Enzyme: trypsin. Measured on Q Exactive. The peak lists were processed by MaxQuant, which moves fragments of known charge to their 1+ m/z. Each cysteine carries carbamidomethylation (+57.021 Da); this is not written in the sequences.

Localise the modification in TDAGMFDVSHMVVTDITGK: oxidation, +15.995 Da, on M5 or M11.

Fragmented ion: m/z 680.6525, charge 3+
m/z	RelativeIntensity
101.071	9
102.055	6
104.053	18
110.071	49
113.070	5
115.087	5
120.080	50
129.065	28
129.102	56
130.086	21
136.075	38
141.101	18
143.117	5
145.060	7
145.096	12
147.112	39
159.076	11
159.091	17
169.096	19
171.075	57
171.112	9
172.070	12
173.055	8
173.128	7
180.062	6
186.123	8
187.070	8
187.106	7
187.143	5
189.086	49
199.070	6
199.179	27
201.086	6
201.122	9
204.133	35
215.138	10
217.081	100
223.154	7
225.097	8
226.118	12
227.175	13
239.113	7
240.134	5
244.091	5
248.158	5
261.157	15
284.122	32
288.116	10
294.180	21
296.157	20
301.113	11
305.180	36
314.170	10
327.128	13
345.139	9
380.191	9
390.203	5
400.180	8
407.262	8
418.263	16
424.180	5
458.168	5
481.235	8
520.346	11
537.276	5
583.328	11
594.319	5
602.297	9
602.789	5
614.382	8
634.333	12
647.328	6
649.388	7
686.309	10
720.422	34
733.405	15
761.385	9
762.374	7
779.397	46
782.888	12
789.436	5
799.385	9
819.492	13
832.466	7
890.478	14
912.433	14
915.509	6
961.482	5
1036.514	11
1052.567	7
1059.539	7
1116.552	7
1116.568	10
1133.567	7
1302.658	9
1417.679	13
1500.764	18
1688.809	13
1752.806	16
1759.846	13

The modification is located at M11, i.e. TDAGMFDVSHM[+15.9949]VVTDITGK. The modification must be on M11, not on M5, to fit y14++ at 782.888, y10 at 1116.568 and y13 at 1417.679.

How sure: 0.99
What each peak is:
- 104.053: imm. M
- 110.071: imm. H
- 120.080: imm. F
- 129.102: y1-H2O
- 130.086: y1-NH3
- 147.112: y1
- 186.123: y2-H2O
- 187.106: y2-NH3
- 189.086: a2
- 199.070: b2-H2O
- 201.122: y4-NH3++
- 204.133: y2
- 217.081: b2
- 244.091: int DAG
- 288.116: b3
- 305.180: y3
- 327.128: b4-H2O
- 345.139: b4
- 418.263: y4
- 458.168: b5-H2O
- 602.297: y11++
- 634.333: y6
- 733.405: y7
- 782.888: y14++
- 832.466: y8
- 912.433: y17++
- 915.509: y9-CH4SO
- 961.482: y9-H2O
- 1052.567: y10-CH4SO
- 1116.568: y10
- 1302.658: y12
- 1417.679: y13
- 1500.764: y14-CH4SO
- 1752.806: y16
- 1759.846: y17-CH4SO